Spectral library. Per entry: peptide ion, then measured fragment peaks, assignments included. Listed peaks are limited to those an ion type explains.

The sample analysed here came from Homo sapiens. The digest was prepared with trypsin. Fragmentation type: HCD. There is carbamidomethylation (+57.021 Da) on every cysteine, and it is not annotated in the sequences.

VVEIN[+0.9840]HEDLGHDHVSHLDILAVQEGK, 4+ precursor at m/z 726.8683
204.1344 281 y2
215.1395 234 internal-EI-CO
243.1337 189 internal-EI
315.1669 212 y3-H2O
328.1869 239 b3
461.2355 262 y4
560.3052 352 y5
631.3433 999 y6
683.3259 690 b18+++
744.4263 699 y7
773.4219 211 y14++
822.0666 218 y22+++
857.5055 336 y8
902.7820 288 y24+++
910.4299 220 b16++
937.4325 193 b8
972.5388 644 y9
1024.4854 210 b18++
1085.6219 185 y10
1309.7018 222 y12
How sure: 0.99

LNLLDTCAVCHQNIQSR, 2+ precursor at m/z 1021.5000
175.1194 63 y1
228.1345 645 b2
262.1510 154 y2
313.2251 41 a3
341.2189 525 b3
390.2099 240 y3
456.2432 43 internal-NLLD
503.2904 63 y4
617.3396 383 y5
737.3386 465 y12++
745.3974 321 y6
794.8535 170 y13++
851.3967 251 y14++
882.4594 481 y7
883.4473 72 b8-H2O
907.9383 156 y15++
1000.5119 138 b9
1012.4989 152 precursor-H2O++
1013.0021 351 precursor-NH3++
1025.4564 51 y8-NH3
1042.4866 999 y8
1141.5608 398 y9
1212.5958 405 y10
1297.6091 142 b11
1372.6235 574 y11
1425.6682 85 b12
1473.6865 393 y12
1588.6849 548 y13
1701.7732 247 y14
How sure: 0.99

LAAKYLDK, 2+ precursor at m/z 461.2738
129.1024 999 y1-H2O
130.0864 298 y1-NH3
147.1130 376 y1
157.1339 530 a2
185.1286 374 b2
200.1399 213 internal-AK
262.1396 233 y2
271.1750 60 internal-AAK
369.2147 71 y6++
375.2236 228 y3
392.1842 61 internal-YLD
404.7331 279 y7++
434.2419 71 internal-AAKY
520.2803 145 y4-H2O
538.2905 559 y4
547.3228 132 b5
666.3812 170 y5
719.4081 60 y6-H2O
737.4186 631 y6
808.4604 391 y7
How sure: 0.99

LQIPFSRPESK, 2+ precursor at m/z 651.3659
129.1030 39 y1-H2O
147.1133 20 y1
214.1561 44 a2
225.1242 95 b2-NH3
234.1459 34 y2
242.1508 822 b2
355.2357 70 b3
460.2381 25 y4
465.2464 16 y8-H2O++
474.2532 184 y8++
488.2654 26 internal-PFSR
530.7951 102 y9++
586.3129 19 y10-NH3++
703.3723 32 y6
714.3551 20 internal-PFSRPE
850.4428 44 y7
929.4953 32 y8-H2O
930.4747 30 y8-NH3
947.4983 999 y8
1042.5769 15 y9-H2O
1060.5840 196 y9
1068.5940 20 b9
How sure: 0.99